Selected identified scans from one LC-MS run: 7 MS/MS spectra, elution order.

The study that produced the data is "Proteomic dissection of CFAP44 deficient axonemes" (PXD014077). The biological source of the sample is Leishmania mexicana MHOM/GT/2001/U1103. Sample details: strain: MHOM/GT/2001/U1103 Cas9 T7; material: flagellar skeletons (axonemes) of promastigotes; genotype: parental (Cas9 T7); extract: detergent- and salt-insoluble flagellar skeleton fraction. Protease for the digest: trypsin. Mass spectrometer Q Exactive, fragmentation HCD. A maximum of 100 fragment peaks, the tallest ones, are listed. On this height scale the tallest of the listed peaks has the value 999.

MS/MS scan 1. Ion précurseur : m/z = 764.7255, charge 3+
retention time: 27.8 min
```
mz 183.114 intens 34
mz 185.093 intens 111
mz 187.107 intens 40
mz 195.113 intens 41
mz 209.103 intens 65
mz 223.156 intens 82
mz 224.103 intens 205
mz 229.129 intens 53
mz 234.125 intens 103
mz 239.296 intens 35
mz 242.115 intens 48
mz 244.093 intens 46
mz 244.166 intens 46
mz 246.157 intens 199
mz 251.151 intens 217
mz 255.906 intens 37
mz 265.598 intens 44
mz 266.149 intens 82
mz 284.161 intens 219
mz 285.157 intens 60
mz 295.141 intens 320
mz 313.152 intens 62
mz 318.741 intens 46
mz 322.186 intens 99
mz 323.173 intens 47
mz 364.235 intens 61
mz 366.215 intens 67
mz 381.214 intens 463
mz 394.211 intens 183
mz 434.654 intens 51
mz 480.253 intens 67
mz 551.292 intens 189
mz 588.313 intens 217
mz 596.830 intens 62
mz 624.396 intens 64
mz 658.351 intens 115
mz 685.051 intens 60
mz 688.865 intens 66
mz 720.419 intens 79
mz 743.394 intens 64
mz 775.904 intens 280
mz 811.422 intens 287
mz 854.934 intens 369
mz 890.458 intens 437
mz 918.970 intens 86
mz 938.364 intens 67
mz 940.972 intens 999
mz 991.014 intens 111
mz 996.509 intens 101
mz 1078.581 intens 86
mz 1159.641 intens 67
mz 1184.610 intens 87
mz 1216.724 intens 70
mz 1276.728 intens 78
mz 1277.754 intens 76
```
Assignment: AGPSVTASASSPSPPSPRPSTPTR (probable, 90%)
Molecular formula: C96H158N30O35; Theoretical neutral mass: 2291.1506 Da; Precursor error: +1.8 ppm; Share of listed intensity explained: 58%; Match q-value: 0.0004; Species: Leishmania mexicana; Precursor neutral mass: 2291.155 Da
Assignments: 658.35 -> y6; 596.83 -> y11++; 688.87 -> y13++; 775.90 -> y15++; 811.42 -> y16++; 854.93 -> y17++; 890.46 -> y18++; 940.97 -> y19++; 313.15 -> b4; 1078.58 -> y10-NH3; 588.31 -> y11-NH3++; 295.14 -> b4-H2O; 394.21 -> b5-H2O; 285.16 -> a4; 185.09 -> PS internal; 187.11 -> SV internal; 195.11 -> PP internal; 224.10 -> GPS-H2O internal; 242.12 -> GPS internal; 266.15 -> PSV-H2O internal; 284.16 -> PSV internal

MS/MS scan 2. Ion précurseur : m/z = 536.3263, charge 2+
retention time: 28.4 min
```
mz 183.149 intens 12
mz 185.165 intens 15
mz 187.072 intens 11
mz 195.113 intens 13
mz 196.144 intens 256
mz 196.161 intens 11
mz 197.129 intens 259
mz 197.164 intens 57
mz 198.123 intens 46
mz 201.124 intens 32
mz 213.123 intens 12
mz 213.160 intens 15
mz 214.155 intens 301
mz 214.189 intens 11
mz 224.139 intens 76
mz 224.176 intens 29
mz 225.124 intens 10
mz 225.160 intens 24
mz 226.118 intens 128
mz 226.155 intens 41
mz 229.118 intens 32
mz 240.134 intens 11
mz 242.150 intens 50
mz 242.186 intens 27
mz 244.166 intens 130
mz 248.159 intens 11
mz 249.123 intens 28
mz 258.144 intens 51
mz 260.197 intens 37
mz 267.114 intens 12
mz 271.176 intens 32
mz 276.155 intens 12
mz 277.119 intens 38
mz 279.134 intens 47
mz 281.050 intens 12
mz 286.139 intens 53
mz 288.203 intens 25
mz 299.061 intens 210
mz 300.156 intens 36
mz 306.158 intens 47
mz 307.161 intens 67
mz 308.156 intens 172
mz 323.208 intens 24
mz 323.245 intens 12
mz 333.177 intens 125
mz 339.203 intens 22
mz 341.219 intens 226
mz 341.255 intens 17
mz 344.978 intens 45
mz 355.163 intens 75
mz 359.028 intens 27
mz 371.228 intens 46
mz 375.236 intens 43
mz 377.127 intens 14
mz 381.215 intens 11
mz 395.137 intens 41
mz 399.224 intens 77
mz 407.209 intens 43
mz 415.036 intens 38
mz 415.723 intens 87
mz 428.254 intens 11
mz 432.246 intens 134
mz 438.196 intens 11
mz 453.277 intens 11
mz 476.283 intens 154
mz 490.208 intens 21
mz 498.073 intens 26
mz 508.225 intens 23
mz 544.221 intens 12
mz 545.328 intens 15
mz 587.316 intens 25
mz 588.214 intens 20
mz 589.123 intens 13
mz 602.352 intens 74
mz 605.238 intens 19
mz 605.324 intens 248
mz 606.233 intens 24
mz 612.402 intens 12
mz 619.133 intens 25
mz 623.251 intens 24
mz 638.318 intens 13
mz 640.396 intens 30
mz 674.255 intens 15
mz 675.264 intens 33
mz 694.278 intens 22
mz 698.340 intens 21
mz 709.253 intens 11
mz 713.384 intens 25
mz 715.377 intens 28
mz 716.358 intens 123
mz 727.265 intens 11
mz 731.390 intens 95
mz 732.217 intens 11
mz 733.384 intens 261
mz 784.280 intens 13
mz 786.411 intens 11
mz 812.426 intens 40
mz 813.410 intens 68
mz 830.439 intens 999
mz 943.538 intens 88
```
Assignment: KLVEGIVGEK (probable, 90%)
Molecular formula: C48H86N12O15; Theoretical neutral mass: 1070.6336 Da; Precursor error: +4.2 ppm; Share of listed intensity explained: 12%; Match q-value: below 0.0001; Species: Leishmania mexicana; Precursor neutral mass: 1070.638 Da
Assignments: 276.16 -> y2; 333.18 -> y3; 432.25 -> y4; 545.33 -> y5; 602.35 -> y6; 731.39 -> y7; 943.54 -> y9; 242.19 -> b2; 341.26 -> b3; 640.40 -> b6; 258.14 -> y2-H2O; 713.38 -> y7-H2O; 224.18 -> b2-H2O; 225.16 -> b2-NH3; 323.25 -> b3-H2O; 453.28 -> b4-NH3; 214.19 -> a2
Looks chimeric with: QLPQETSLR, 2+, precursor 536.29. Ions: 242.15 -> b2; 288.20 -> y2; 339.20 -> b3; 375.24 -> y3; 476.28 -> y4; 605.32 -> y5; 733.38 -> y6; 830.44 -> y7

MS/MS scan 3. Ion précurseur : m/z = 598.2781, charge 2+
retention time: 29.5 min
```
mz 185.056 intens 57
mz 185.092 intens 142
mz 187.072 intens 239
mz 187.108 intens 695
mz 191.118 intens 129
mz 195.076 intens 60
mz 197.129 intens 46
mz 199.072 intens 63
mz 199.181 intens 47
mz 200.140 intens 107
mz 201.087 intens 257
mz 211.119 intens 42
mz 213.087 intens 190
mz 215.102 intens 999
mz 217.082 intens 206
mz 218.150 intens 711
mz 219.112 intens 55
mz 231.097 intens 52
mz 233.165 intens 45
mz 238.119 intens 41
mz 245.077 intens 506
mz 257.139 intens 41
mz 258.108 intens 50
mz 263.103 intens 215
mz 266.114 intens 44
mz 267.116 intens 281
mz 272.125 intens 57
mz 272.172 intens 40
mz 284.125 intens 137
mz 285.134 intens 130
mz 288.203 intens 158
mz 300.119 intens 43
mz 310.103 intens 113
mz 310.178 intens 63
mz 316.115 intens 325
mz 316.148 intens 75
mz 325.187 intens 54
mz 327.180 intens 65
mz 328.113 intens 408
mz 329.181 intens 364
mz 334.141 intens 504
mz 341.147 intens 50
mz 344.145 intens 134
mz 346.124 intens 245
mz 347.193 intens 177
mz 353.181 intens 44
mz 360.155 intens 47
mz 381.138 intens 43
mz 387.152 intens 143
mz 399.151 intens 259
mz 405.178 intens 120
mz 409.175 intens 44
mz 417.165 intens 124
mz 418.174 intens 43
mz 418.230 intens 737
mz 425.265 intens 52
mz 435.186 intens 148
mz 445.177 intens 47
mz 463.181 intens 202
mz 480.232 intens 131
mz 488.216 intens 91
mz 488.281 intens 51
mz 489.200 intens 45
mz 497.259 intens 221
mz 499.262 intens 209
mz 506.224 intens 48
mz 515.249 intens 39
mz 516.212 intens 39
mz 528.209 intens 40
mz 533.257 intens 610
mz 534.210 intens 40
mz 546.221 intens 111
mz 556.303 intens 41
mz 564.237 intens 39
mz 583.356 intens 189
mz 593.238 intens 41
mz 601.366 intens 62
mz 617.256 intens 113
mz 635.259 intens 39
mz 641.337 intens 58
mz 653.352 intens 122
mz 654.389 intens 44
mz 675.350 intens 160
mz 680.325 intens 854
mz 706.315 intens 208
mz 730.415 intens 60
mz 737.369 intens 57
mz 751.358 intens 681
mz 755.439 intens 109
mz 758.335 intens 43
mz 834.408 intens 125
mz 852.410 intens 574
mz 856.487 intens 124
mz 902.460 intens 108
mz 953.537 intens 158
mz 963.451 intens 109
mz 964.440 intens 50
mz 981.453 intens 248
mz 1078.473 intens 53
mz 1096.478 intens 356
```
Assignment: VDETAFDAEAK (secure, 99%)
Molecular formula: C51H78N12O21; Theoretical neutral mass: 1194.5404 Da; Precursor error: +1.0 ppm; Share of listed intensity explained: 67%; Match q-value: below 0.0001; Species: Leishmania mexicana; Precursor neutral mass: 1194.542 Da
Assignments: 218.15 -> y2; 347.19 -> y3; 418.23 -> y4; 533.26 -> y5; 680.33 -> y6; 751.36 -> y7; 852.41 -> y8; 981.45 -> y9; 1096.48 -> y10; 215.10 -> b2; 344.15 -> b3; 200.14 -> y2-H2O; 329.18 -> y3-H2O; 515.25 -> y5-H2O; 1078.47 -> y10-H2O; 187.11 -> a2; 316.15 -> a3; 187.07 -> DA internal; 191.12 -> AF-CO internal; 201.09 -> AE internal; 213.09 -> ET-H2O internal; 217.08 -> DE-CO internal; 219.11 -> AF internal; 231.10 -> ET internal; 245.08 -> DE internal; 263.10 -> FD internal; 272.13 -> AEA internal; 316.12 -> DAE internal; 328.11 -> DET-H2O internal; 334.14 -> AFD internal; 346.12 -> DET internal; 387.15 -> DAEA internal; 405.18 -> AFDA internal; 435.19 -> TAFD internal; 463.18 -> FDAE internal

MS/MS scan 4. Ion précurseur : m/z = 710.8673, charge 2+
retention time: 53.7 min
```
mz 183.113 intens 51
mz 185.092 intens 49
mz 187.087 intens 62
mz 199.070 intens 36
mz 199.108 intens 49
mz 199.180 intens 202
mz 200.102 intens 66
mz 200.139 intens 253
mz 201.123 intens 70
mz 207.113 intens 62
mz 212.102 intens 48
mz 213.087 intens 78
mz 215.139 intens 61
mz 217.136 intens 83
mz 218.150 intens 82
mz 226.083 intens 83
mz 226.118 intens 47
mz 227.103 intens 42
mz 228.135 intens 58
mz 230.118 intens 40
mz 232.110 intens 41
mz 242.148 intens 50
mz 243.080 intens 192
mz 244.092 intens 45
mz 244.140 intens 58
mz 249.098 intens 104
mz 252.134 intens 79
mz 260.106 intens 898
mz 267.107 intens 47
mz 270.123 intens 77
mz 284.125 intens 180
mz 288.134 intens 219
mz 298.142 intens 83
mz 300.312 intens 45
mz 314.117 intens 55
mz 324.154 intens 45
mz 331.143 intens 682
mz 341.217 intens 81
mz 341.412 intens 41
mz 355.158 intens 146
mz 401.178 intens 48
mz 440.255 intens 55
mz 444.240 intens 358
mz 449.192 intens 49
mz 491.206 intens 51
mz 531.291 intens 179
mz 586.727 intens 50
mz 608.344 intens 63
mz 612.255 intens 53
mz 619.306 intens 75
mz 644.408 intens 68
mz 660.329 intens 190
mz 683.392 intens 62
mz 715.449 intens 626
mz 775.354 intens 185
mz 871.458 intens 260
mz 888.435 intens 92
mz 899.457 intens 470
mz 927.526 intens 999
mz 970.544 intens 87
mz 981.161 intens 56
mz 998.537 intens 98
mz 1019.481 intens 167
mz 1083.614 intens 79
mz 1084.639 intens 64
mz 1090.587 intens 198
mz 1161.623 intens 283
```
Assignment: MQAYPDAALTALR (probable, 90%)
Molecular formula: C62H101N17O19S; Theoretical neutral mass: 1419.7180 Da; Precursor error: +1.4 ppm; Share of listed intensity explained: 48%; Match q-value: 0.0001; Species: Leishmania mexicana; Precursor neutral mass: 1419.720 Da
Assignments: 644.41 -> y6; 715.45 -> y7; 927.53 -> y9; 1090.59 -> y10; 1161.62 -> y11; 260.11 -> b2; 331.14 -> b3; 243.08 -> b2-NH3; 314.12 -> b3-NH3; 232.11 -> a2; 185.09 -> PD-CO internal; 200.10 -> QA internal; 213.09 -> PD internal; 215.14 -> LT internal; 284.13 -> PDA internal; 355.16 -> PDAA internal

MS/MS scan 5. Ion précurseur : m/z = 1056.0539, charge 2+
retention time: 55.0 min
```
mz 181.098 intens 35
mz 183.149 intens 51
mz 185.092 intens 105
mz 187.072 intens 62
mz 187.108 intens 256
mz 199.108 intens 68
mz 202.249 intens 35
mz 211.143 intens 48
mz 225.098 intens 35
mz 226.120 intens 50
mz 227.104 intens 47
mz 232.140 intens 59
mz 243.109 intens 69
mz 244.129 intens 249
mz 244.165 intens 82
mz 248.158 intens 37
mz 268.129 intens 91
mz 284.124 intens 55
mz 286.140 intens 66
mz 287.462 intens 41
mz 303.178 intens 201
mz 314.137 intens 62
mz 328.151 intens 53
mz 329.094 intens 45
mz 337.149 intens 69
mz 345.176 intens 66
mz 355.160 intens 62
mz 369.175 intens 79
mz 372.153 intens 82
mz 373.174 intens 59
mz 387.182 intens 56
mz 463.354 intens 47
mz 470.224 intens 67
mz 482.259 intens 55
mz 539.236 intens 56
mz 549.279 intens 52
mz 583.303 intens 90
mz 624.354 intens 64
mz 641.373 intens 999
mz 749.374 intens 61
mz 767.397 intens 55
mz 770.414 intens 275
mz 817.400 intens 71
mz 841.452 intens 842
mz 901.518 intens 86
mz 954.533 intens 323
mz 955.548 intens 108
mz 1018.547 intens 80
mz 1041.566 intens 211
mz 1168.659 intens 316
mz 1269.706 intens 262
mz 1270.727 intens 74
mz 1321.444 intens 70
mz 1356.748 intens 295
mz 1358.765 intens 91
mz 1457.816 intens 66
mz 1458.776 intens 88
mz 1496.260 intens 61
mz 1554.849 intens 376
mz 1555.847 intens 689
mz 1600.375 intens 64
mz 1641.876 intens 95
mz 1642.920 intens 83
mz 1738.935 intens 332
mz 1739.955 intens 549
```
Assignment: SVGEPSPTSTLTIAEPLQAGR (secure, 99%)
Molecular formula: C90H151N25O33; Theoretical neutral mass: 2110.0906 Da; Precursor error: +1.2 ppm; Share of listed intensity explained: 70%; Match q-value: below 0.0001; Species: Leishmania mexicana; Precursor neutral mass: 2110.093 Da
Assignments: 232.14 -> y2; 303.18 -> y3; 641.37 -> y6; 770.41 -> y7; 841.45 -> y8; 954.53 -> y9; 1168.66 -> y11; 1269.71 -> y12; 1356.75 -> y13; 1554.85 -> y15; 1641.88 -> y16; 1738.94 -> y17; 187.11 -> b2; 244.13 -> b3; 373.17 -> b4; 470.22 -> b5; 624.35 -> y6-NH3; 226.12 -> b3-H2O; 355.16 -> b4-H2O; 345.18 -> a4; 181.10 -> PT-H2O internal; 183.15 -> PL-CO internal; 185.09 -> PS internal; 187.07 -> GE internal; 199.11 -> PT internal; 211.14 -> PL internal; 227.10 -> EP internal; 268.13 -> VGE-H2O internal; 284.12 -> GEP internal; 286.14 -> VGE internal; 314.14 -> EPS internal; 1555.85 -> y15 isotope

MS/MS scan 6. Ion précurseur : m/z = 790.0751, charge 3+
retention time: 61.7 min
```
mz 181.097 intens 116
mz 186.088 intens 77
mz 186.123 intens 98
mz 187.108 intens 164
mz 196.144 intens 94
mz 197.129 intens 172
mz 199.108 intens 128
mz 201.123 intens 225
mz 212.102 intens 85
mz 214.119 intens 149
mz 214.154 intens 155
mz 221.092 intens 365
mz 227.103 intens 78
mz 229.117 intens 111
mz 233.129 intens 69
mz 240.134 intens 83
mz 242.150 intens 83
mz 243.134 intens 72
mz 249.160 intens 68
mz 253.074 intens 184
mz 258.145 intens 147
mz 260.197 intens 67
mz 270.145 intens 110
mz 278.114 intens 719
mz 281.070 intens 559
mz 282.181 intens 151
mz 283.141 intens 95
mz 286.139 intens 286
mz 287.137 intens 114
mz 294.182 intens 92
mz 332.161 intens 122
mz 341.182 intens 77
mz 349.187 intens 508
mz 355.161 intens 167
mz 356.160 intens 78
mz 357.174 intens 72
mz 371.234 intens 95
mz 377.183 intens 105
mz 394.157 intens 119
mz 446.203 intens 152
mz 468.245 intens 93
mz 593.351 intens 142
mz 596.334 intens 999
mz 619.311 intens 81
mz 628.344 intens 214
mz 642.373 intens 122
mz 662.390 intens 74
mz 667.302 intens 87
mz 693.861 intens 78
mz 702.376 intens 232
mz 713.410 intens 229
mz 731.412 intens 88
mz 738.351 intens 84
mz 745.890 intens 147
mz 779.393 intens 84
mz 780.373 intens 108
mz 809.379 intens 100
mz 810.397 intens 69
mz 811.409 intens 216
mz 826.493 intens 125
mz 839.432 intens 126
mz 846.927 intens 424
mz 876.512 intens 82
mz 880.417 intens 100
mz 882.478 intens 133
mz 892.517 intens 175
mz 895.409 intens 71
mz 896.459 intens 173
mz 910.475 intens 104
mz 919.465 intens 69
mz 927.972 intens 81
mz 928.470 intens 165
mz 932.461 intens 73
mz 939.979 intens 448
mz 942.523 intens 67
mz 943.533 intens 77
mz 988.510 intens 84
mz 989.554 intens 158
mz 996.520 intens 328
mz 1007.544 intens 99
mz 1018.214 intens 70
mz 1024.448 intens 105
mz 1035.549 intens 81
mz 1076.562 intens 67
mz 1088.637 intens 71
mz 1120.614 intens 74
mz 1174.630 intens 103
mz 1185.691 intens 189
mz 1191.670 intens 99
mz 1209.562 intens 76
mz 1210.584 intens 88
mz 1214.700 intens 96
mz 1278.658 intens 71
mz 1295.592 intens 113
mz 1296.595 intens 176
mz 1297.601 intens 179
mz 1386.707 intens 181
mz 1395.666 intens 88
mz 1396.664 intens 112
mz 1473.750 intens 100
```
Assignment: YGGVLSVAMSPDGQYLATLNRR (probable, 90%)
Molecular formula: C103H166N30O32S; Theoretical neutral mass: 2367.2005 Da; Precursor error: +1.2 ppm; Share of listed intensity explained: 42%; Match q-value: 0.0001; Species: Leishmania mexicana; Precursor neutral mass: 2367.203 Da
Assignments: 1191.67 -> y10; 596.33 -> y10++; 702.38 -> y12++; 745.89 -> y13++; 811.41 -> y14++; 846.93 -> y15++; 896.46 -> y16++; 939.98 -> y17++; 996.52 -> y18++; 221.09 -> b2; 278.11 -> b3; 377.18 -> b4; 642.37 -> y5-NH3; 713.41 -> y6-NH3; 826.49 -> y7-NH3; 989.55 -> y8-NH3; 1174.63 -> y10-NH3; 1386.71 -> y12-NH3; 693.86 -> y12-NH3++; 1473.75 -> y13-NH3; 349.19 -> a4; 214.12 -> GGV internal; 240.13 -> SVA-H2O internal; 258.15 -> SVA internal

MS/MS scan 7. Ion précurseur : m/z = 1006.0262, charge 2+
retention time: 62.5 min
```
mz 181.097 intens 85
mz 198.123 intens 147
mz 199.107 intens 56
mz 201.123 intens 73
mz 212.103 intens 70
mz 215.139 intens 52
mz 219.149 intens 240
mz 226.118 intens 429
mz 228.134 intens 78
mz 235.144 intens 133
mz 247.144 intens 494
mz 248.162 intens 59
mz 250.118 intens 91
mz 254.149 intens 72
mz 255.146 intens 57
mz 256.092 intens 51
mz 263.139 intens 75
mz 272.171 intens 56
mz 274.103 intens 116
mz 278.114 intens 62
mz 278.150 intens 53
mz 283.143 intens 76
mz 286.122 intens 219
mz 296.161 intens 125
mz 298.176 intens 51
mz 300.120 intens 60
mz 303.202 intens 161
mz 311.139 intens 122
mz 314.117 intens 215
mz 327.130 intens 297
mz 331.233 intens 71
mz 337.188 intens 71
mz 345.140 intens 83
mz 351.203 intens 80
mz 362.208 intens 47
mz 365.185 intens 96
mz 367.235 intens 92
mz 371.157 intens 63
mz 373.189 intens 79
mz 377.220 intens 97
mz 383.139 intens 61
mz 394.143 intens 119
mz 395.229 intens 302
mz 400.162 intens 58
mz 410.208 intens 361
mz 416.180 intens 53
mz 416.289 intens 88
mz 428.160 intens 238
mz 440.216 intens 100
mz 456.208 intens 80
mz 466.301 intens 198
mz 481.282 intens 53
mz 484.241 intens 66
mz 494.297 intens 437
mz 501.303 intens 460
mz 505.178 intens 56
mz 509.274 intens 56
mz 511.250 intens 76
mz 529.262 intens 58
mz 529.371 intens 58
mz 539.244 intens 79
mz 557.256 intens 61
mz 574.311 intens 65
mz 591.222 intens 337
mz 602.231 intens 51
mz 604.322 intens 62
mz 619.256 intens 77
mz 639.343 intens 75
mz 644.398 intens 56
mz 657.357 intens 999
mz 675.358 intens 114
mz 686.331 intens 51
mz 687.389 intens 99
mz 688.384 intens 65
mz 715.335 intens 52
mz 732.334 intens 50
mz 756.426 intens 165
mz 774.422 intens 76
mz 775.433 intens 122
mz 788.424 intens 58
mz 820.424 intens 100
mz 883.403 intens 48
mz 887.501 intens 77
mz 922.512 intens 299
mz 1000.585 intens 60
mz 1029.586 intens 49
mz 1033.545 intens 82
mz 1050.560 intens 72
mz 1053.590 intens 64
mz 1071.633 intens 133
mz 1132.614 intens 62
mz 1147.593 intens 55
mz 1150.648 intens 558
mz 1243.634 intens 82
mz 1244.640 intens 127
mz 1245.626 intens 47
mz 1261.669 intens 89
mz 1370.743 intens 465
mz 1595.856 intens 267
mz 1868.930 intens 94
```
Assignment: ASDAAPQPSDALLVAGGAFPR (probable, 90%)
Molecular formula: C88H139N25O29; Theoretical neutral mass: 2010.0171 Da; Precursor error: +10.3 ppm; Share of listed intensity explained: 15%; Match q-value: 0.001; Precursor neutral mass: 2010.038 Da
Assignments: 272.17 -> y2; 604.32 -> y6; 675.36 -> y7; 774.42 -> y8; 887.50 -> y9; 1000.59 -> y10; 1071.63 -> y11; 1370.74 -> y14; 1595.86 -> y16; 274.10 -> b3; 345.14 -> b4; 416.18 -> b5; 255.15 -> y2-NH3; 256.09 -> b3-H2O; 327.13 -> b4-H2O